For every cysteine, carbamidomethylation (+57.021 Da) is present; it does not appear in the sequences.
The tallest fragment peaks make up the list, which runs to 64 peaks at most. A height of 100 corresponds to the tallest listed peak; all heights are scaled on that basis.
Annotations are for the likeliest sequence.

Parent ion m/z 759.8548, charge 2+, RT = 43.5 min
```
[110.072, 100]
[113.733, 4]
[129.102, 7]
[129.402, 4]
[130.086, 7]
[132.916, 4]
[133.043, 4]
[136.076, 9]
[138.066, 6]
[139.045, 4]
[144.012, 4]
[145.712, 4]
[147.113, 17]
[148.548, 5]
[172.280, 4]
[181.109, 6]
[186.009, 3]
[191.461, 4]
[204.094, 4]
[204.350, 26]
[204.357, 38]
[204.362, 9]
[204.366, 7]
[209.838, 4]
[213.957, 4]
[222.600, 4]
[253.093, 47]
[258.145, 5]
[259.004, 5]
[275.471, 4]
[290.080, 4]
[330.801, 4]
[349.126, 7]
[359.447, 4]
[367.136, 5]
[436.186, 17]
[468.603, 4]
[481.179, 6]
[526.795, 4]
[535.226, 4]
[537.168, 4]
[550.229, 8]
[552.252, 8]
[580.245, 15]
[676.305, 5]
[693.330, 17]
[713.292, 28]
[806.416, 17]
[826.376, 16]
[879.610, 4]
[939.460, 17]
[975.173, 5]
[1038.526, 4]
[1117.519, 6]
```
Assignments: y1 at 147.113, y3 at 436.186, y4 at 550.229, y5 at 713.292, y6 at 826.376, y7 at 939.460, y8 at 1038.526, b2 at 253.093, b3 at 367.136, b4 at 481.179, b5 at 580.245, b6 at 693.330, b7 at 806.416, y1-H2O at 129.102, y1-NH3 at 130.086, y2-H2O at 258.145, b3-H2O at 349.126, b6-NH3 at 676.305, a5 at 552.252, internal CE at 290.080, imm(H) at 110.072, imm(C(cam)) at 133.043, imm(Y) at 136.076
Peptide matches:
1) HDNNVLIYNCEK	secure, 99%
Molecular formula: C64H99N19O22S
Bonds covered: 9 of 11
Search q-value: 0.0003
Neutral mass: 1517.695 Da

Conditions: Protein digestion was performed with trypsin. MS used: Q Exactive.